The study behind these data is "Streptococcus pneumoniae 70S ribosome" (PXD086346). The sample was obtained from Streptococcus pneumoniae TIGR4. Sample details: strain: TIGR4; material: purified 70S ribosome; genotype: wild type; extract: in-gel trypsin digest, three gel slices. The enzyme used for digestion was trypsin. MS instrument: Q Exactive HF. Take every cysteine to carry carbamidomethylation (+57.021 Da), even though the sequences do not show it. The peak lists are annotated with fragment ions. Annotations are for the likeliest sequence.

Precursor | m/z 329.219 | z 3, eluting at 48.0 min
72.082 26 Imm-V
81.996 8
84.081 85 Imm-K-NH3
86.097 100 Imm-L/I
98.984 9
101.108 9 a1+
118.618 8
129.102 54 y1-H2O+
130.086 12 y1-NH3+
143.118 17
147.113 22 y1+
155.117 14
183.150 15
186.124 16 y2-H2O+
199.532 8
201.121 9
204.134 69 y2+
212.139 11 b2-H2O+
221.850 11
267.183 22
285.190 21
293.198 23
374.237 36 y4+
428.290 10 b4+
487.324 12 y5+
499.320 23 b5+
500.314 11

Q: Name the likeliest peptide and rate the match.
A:
  KTVVALGLGK (near certain)

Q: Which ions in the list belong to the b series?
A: b4 and b5.

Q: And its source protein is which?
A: Large ribosomal subunit protein uL30 (rpmD, Q97SU4), residues 21 to 30.

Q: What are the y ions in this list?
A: y1, y2, y4 and y5.